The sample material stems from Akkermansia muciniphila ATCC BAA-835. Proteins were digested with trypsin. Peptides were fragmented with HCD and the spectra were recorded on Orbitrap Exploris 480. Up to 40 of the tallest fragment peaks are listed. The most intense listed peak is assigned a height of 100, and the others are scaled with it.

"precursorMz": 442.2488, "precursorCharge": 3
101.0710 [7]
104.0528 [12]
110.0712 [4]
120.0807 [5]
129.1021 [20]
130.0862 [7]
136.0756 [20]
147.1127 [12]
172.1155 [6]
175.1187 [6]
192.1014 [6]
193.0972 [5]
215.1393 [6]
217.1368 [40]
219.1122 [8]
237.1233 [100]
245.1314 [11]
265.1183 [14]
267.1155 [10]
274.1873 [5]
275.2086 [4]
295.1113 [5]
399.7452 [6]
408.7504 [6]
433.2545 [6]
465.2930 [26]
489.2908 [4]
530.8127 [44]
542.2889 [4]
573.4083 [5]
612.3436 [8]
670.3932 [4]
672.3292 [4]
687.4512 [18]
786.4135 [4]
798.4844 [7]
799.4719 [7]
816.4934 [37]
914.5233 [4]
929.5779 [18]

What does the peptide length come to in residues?
11 amino acid residues.

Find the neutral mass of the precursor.
1323.725 Da [(m/z − 1.00728) × 3].

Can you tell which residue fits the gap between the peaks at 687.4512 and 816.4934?
The separation is 129.0422, consistent with glutamate (E) at residue mass 129.0426.

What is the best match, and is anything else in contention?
{"TYMLENGKLKK": 0.99}

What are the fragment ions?
104.0528 immonium M, 129.1021 y1-H2O+, 130.0862 y1-NH3+, 136.0756 immonium Y, 147.1127 y1+, 217.1368 ML-CO internal, 237.1233 a2+, 245.1314 ML internal, 265.1183 b2+, 267.1155 YM-CO internal, 275.2086 y2+, 295.1113 YM internal, 399.7452 y7-H2O++, 408.7504 y7++, 465.2930 y8++, 530.8127 y9++, 573.4083 y5+, 612.3436 y10++, 687.4512 y6+, 798.4844 y7-H2O+, 799.4719 y7-NH3+, 816.4934 y7+, 929.5779 y8+

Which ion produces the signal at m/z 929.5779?
The peak at m/z 929.5779 comes from y8+, that is, the last 8 residues (LENGKLKK), charge 1+.

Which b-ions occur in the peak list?
b2.

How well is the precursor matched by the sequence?
Calculated m/z 442.2480 implies an error of +1.9 ppm.

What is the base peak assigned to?
m/z 237.1233 is labelled a2+, which refers to the first 2 residues (TY), charge 1+, minus CO.